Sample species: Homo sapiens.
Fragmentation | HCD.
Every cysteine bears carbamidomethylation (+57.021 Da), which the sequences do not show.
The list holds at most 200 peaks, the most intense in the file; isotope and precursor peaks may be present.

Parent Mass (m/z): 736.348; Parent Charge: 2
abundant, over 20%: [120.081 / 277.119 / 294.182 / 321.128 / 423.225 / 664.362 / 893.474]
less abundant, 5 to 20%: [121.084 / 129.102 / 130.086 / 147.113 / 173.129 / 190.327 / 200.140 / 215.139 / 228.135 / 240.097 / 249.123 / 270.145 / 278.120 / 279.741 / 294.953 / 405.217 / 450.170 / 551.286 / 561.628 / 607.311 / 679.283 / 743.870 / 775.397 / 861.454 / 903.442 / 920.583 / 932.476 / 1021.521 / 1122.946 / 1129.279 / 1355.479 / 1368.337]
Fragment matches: 147.11 = y1+, 294.18 = y2+, 423.23 = y3+, 551.29 = y4+, 664.36 = y5+, 893.47 = y7+, 1021.52 = y8+, 129.10 = y1-H2O+, 130.09 = y1-NH3+, 405.22 = y3-H2O+, 775.40 = y6-NH3+, 249.12 = FE-CO internal, 277.12 = FE internal, 120.08 = imm. F, 121.08 = imm. F iso1, 278.12 = FE internal iso1
Possible sequences:
* [Carbamyl]-MFEQTQIQEFK - 0.99
Elemental formula: C65H98N16O21S | Protein: Myosin regulatory light chain 2, ventricular/cardiac muscle isoform (MYL2, P10916) | Precursor neutral mass: 1470.681 Da | Order not shown by the fragments: M1-E3, T5-Q6